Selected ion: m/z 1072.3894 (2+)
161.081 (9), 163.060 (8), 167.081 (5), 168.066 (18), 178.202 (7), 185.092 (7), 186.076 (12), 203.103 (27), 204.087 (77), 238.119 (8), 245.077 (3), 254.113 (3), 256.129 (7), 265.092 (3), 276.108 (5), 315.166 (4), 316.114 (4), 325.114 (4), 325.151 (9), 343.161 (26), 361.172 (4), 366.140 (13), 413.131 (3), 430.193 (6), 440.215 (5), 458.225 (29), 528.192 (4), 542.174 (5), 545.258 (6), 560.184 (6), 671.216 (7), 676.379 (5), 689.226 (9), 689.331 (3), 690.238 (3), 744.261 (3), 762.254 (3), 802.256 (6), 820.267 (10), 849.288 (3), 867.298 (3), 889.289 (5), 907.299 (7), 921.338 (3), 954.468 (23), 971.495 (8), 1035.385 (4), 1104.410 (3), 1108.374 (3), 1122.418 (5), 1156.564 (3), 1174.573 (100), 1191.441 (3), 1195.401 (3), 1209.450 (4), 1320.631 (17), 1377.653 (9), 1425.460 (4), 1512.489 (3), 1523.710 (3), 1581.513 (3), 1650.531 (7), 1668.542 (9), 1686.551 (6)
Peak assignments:
mz,ion
203.10,y2
361.17,y4
458.23,y5
545.26,y6
245.08,b2
560.18,b5
689.23,b6
820.27,b7
907.30,b8
1108.37,b10
1195.40,b11
1425.46,b13
1512.49,b14
1686.55,b16
185.09,y2-H2O
256.13,y3-H2O
343.16,y4-H2O
440.22,y5-H2O
413.13,b4-H2O
542.17,b5-H2O
671.22,b6-H2O
802.26,b7-H2O
889.29,b8-H2O
1581.51,b15-H2O
1668.54,b16-H2O
316.11,int. EGE
Assignment: EDEGEEMSSNSDDSSSPSASP (confidence 0.99)
Precursor mass error: -0.6 ppm; Explained intensity: 33%; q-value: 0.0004; Protein: Uncharacterized protein (LOC112275912, A0A2K1IJ93); Neutral mass: 2142.764 Da; Residues whose order the peaks leave open: E1-D2, E3-E5, S9-N10, S18-A19, S20-P21

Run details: Species: Physcomitrium patens. Peptidomic mass spectrometry of the moss Physcomitrella patens was used to validate translation of small open reading frames predicted in long non-coding RNAs. Sample conditions: material: gametophore; extract: endogenous peptides. These are peptides measured without any protease digest. MS2 spectra: HCD, acquired on Q Exactive HF.